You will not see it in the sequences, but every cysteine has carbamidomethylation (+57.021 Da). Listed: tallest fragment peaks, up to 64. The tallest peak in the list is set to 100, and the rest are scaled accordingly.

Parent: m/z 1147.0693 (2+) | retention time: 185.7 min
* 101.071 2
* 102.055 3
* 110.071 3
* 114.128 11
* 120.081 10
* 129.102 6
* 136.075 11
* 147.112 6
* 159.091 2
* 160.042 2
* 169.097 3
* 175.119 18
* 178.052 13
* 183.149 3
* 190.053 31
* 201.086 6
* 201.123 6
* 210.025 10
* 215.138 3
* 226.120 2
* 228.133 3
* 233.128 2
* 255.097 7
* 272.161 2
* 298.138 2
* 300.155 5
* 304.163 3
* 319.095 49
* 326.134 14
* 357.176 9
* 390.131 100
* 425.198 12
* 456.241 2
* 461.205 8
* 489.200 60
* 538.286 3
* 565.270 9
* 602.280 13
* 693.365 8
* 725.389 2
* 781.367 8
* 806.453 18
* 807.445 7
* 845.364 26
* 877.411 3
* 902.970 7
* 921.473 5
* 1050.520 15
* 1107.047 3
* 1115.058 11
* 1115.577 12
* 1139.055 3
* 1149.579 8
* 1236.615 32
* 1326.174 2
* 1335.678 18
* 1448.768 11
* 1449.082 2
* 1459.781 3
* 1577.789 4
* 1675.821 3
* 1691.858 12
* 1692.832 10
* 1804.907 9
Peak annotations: y_1 (175.119), y_2 (304.163), y_4 (565.270), y_5 (693.365), y_6 (806.453), y_7 (921.473), y_8 (1050.520), y_9 (1149.579), y_10 (1236.615), y_11 (1335.678), y_12 (1448.768), y_13 (1577.789), y_14 (1691.858), y_15++ (902.970), b_1 (190.053), b_2 (319.095), b_3 (390.131), b_4 (489.200), b_5 (602.280), b_7 (845.364), b_2-CH4SO (255.097), b_3-CH4SO (326.134), b_4-CH4SO (425.198), b_5-CH4SO (538.286), b_7-CH4SO (781.367), a_4 (461.205), internal EA (201.086), internal LN (228.133), internal EAV (300.155), internal LNE (357.176), internal VLNE (456.241), immonium E (102.055), immonium F (120.081)
Ranking:
#1 [Acetyl]-M[Oxidation]EAVLNELVSVEDLKNFER (0.99)
Modifications: acetylation on the N-terminus and oxidation on M1; Precursor error: -2.9 ppm; Share of listed intensity explained: 77%; Cleavages seen: 17 of 18; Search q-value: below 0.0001; Measured neutral mass: 2292.124 Da

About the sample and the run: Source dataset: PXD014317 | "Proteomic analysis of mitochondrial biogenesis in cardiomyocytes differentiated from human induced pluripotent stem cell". The study covers Homo sapiens and Mus musculus. Sample conditions: material: heart; time: adult (90 days); extract: mitochondria-enriched protein extract. Proteins were cut into peptides with trypsin. The peptides were measured on Q Exactive.